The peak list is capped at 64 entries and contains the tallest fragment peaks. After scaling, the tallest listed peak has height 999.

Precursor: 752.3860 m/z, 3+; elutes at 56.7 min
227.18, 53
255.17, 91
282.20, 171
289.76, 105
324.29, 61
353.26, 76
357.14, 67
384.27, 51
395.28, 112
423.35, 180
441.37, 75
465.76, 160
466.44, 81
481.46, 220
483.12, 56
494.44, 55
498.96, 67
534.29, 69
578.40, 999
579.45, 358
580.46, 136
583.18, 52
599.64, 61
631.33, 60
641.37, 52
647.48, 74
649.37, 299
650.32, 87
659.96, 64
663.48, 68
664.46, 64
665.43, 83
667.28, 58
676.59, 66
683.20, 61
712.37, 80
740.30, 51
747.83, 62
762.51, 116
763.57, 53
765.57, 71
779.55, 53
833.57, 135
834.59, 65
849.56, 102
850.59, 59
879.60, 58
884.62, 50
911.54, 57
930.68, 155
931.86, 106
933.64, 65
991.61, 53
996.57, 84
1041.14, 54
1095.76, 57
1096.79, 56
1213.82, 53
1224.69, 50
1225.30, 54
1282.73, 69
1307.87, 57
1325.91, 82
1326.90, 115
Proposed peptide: LAGDQNLHFVETPALAPPEVH
Chance of being right: 99%
Molecular formula: C102H155N27O31; Intensity explained: 58%; Specificity: one end was not made by the enzyme; Residues whose order the peaks leave open: L1-D4, Q5-L7, V20-H21
Fragment annotation:
227.18, 53 unknown
255.17, 91 y2
282.20, 171 unknown
289.76, 105 y5++
324.29, 61 unknown
353.26, 76 unknown
357.14, 67 b4
384.27, 51 y3
395.28, 112 unknown
423.35, 180 unknown
441.37, 75 unknown
465.76, 160 y9++
466.44, 81 unknown
481.46, 220 y4
483.12, 56 unknown
494.44, 55 unknown
498.96, 67 b9++
534.29, 69 unknown
578.40, 999 y5
579.45, 358 y5 iso1
580.46, 136 unknown
583.18, 52 unknown
599.64, 61 unknown
631.33, 60 y6-H2O
641.37, 52 unknown
647.48, 74 unknown
649.37, 299 y6
650.32, 87 y6 iso1
659.96, 64 unknown
663.48, 68 b12++
664.46, 64 unknown
665.43, 83 unknown
667.28, 58 unknown
676.59, 66 unknown
683.20, 61 unknown
712.37, 80 b7
740.30, 51 unknown
747.83, 62 unknown
762.51, 116 y7
763.57, 53 y7 iso1
765.57, 71 unknown
779.55, 53 unknown
833.57, 135 y8
834.59, 65 y8 iso1
849.56, 102 b8
850.59, 59 b8 iso1
879.60, 58 unknown
884.62, 50 unknown
911.54, 57 unknown
930.68, 155 y9
931.86, 106 y9 iso1
933.64, 65 unknown
991.61, 53 unknown
996.57, 84 b9
1041.14, 54 unknown
1095.76, 57 b10
1096.79, 56 unknown
1213.82, 53 unknown
1224.69, 50 b11
1225.30, 54 unknown
1282.73, 69 unknown
1307.87, 57 unknown
1325.91, 82 b12
1326.90, 115 unknown

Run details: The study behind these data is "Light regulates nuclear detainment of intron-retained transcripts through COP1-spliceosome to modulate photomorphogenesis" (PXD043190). This one is from Arabidopsis thaliana. Conditions of this sample: genotype: DCS4 overexpression (Flag tag); treatment: immunoprecipitation bait DCS4 (Flag tag). Enzymatic digestion was performed using trypsin. The peptide ions were fragmented by HCD; the mass spectrometer was Orbitrap Fusion. MS2 resolution: low (0.5 m/z tolerance).